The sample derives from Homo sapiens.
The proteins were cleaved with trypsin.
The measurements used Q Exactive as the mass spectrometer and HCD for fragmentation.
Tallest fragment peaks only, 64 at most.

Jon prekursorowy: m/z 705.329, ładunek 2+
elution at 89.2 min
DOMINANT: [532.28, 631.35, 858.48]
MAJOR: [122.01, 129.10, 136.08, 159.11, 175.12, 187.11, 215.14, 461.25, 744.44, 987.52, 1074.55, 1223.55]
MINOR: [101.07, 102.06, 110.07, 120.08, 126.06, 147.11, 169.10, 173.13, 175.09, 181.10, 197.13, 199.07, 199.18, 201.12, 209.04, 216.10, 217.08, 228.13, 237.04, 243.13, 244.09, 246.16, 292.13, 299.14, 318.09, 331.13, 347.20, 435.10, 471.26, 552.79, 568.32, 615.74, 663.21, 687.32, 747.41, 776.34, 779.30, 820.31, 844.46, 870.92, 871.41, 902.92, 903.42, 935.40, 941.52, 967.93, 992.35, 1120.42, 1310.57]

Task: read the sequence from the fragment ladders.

For the precursor at m/z 705.329 in charge state 2+, the neutral mass is 1408.643 Da.

Reading from the C-terminal end, the y series starts at water plus a proton (19.018):
y1 175.12: +156.10 = R
y2 246.16: +71.04 = A
y3 347.20: +101.04 = T
y4 461.25: +114.05 = N
y5 532.28: +71.03 = A
y6 631.35: +99.07 = V
y7 744.44: +113.09 = L/I
y8 858.48: +114.04 = N
y9 987.52: +129.04 = E
y10 1074.55: +87.03 = S
y11 1223.55: +149.00 = C(+45.99)
Between the last y ion and the whole peptide (MH+): 186.10 = a gap that could be S + V

b series, N-terminal end first, starting from the mass of a proton (1.007):
b2 187.11: +186.10 = a gap that could be S + V
b(n) 779.30: +592.19 = an open gap

Together the steps give (186.10 Da)C[+45.9877]SENLVANTAR, with each open stretch written as its mass. L stands for leucine or isoleucine, which have the same mass.

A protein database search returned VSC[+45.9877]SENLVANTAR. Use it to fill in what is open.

VS weighs 186.100, for the gap of 186.10.
The peptide's calculated mass is 1408.644 Da.

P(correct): 99%
Identified fragments:
102.06 immonium E
159.11 a2
169.10 b2-H2O
175.12 y1
187.11 b2
199.07 internal-SE-H2O
209.04 internal-SC[+45.9877]-CO
216.10 internal-NT
217.08 internal-SE
228.13 internal-NL
237.04 internal-SC[+45.9877]
244.09 internal-EN
246.16 y2
318.09 b3-H2O
331.13 internal-SEN
347.20 y3
461.25 y4
532.28 y5
631.35 y6
744.44 y7
779.30 b7
858.48 y8
987.52 y9
1074.55 y10
1223.55 y11